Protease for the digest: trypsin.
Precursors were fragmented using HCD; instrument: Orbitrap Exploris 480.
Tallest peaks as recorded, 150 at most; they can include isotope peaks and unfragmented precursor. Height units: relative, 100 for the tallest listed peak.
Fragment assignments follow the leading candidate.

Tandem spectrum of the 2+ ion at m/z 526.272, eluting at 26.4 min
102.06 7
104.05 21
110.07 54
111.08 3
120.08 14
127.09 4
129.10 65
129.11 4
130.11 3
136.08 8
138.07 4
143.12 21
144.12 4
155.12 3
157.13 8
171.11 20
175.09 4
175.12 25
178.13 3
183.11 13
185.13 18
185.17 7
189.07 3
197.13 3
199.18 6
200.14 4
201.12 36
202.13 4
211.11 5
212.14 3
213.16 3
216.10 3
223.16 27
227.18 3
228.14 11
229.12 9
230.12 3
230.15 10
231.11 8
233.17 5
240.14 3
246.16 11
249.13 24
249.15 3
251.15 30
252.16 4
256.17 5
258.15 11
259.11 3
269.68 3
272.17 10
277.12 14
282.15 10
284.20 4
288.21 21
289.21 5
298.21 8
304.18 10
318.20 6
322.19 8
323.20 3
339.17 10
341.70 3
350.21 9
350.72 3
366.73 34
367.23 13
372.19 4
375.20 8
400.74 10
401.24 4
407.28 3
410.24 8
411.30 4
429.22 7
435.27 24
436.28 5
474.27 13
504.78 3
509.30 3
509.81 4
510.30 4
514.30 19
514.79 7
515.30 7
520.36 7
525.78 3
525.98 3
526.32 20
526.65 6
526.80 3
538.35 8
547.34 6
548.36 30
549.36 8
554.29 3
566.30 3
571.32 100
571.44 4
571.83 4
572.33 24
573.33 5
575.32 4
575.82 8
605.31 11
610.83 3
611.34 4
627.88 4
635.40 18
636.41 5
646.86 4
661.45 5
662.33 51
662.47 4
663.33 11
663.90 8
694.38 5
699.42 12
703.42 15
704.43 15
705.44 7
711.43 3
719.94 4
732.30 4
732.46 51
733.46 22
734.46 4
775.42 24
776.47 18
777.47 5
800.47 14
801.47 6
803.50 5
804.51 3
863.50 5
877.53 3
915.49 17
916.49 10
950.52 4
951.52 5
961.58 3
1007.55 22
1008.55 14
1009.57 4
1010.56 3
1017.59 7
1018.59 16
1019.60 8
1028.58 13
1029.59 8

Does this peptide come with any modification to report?
Modifications to report: none.

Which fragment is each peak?
- 175.12: y1+ +R
- 246.16: y2+ +A
- 375.20: y3+ +E
- 474.27: y4+ +V
- 605.31: y5+ +M
- 662.33: y6+ +G
- 775.42: y7+ +L
- 277.12: b2+ +EF
- 259.11: b2-H2O+
- 372.19: b3-H2O+
- 429.22: b4-H2O+
- 102.06: a1+
- 249.13: a2+
- 104.05: imm(M)
- 120.08: imm(F)
- 129.11: imm(R)

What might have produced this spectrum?
EFLGMVEAR (99%)
Probably mixed in: HLALILDTKGPEIR, 3+, precursor 525.98. Ions: b2+ 251.15, y2+ 288.21, b3+ 322.19, b4+ 435.27, y4+ 514.30, b5+ 548.36, y5+ 571.32, b6+ 661.45, y6+ 699.42, b7+ 776.47, y7+ 800.47, y8+ 915.49, y9+ 1028.58